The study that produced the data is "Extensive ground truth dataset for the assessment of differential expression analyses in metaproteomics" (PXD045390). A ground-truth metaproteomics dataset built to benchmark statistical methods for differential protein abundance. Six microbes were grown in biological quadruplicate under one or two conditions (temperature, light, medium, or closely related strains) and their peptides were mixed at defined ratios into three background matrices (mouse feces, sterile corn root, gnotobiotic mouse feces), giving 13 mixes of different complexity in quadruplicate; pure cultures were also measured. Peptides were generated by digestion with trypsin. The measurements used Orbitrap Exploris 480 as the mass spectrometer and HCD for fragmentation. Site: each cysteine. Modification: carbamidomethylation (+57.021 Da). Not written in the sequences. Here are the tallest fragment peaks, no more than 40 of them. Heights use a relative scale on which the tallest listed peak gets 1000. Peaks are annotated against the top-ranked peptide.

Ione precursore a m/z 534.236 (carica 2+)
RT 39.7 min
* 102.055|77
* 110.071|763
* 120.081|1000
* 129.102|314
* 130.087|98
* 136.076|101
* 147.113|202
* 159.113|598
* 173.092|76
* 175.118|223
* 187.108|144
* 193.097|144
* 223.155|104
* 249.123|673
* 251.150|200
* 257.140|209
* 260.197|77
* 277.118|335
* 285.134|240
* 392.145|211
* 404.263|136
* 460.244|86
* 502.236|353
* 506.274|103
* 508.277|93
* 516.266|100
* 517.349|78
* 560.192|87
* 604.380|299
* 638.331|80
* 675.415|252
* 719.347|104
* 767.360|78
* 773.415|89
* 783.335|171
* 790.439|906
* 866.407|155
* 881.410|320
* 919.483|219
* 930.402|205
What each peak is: {"147.113": "y1 +K", "260.197": "y2 +L", "508.277": "y4 +TM[+15.9949]", "783.335": "y6 +CD", "930.402": "y7 +F", "285.134": "b2 +HF", "560.192": "b4 +CD", "129.102": "y1-H2O", "130.087": "y1-NH3", "866.407": "y7-CH4SO", "257.140": "a2", "502.236": "parent-CH4SO²⁺", "110.071": "immonium H", "120.081": "immonium F"}
Matches:
1. HFCDTM[+15.9949]LK (very strong)
Modifications: oxidation on M6 | Chemical formula: C45H70N12O14S2 | Calculated monoisotopic mass: 1066.4576 Da | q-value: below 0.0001 | Measured neutral mass: 1066.457 Da | Stretches of unproven order: C3-D4, T5-M6
Apparently also in the isolation window: FEDASITKR, charge 2, m/z 533.78; its peaks: y1 175.118, b2 277.118, b3 392.145, y3 404.263, y5 604.380, y6 675.415, y7 790.439, y8 919.483